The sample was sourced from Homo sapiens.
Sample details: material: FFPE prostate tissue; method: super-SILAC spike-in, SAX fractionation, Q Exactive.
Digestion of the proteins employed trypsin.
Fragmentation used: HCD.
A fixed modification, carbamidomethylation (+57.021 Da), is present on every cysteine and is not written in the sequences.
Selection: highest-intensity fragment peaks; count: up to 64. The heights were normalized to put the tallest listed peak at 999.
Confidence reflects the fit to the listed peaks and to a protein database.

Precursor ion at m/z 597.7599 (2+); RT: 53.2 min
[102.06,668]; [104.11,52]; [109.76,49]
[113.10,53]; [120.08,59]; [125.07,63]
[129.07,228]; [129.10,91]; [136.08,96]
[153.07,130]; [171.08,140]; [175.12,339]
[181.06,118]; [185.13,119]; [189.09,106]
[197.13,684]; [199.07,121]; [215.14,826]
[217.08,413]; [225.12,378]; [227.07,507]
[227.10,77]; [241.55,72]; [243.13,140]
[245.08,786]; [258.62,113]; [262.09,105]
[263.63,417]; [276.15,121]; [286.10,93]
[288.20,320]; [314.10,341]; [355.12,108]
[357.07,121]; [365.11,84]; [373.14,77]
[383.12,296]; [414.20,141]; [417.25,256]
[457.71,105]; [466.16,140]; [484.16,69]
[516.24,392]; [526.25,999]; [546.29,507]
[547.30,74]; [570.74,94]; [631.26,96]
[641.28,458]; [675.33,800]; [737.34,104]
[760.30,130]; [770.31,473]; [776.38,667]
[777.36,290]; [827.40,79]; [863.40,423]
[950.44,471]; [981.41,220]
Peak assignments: y1 +R (175.12) | y2 +L (288.20) | y3 +E (417.25) | y4 +E (546.29) | y5 +E (675.33) | y6 +T (776.38) | y7 +S (863.40) | y8 +S (950.44) | b2 +ED (245.08) | b2-H2O (227.07) | b3-H2O (314.10) | a1 (102.06) | a2 (217.08) | internal ST-H2O (171.08) | internal ST (189.09) | internal EL-CO (215.14) | internal EL-H2O (225.12) | internal EL (243.13)
Rank 1: EDSSTEEELR [0.99]
Modifications: none; Mass error: +0.4 ppm; Explained intensity: 52%; Backbone bonds with an ion: 8 of 9; Organism: Homo sapiens; Residues the ladder does not order: E1-D2